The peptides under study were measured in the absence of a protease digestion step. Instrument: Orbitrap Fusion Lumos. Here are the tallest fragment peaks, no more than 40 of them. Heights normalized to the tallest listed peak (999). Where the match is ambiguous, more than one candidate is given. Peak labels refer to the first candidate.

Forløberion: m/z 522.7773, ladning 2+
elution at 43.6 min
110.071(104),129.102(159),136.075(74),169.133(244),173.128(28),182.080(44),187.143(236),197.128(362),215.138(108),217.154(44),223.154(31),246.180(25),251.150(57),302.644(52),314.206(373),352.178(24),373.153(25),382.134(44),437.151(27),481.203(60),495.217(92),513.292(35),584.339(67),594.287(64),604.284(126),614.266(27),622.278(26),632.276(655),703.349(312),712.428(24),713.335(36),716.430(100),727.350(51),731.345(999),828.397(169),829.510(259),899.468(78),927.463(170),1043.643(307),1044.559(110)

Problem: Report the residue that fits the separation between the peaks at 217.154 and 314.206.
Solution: A difference of 97.052 is observed; it matches proline (P), residue mass 97.053.

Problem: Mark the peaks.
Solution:
ion	m/z
y2	217.15
y3	314.21
b2	251.15
b4	495.22
b5	632.28
b6	731.35
b7	828.40
b8	927.46
b5-H2O	614.27
b6-H2O	713.34
a2	223.15
a5	604.28
a6	703.35
a8	899.47
VP-CO internal	169.13
VP internal	197.13
DEH internal	382.13
DEHV internal	481.20
imm. H	110.07

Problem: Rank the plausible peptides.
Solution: {"HLDEHVPVV": "99%"}

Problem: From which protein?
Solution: Suppressor of cytokine signaling 6 (SOCS6, O14544, Homo sapiens), residues 204 to 212.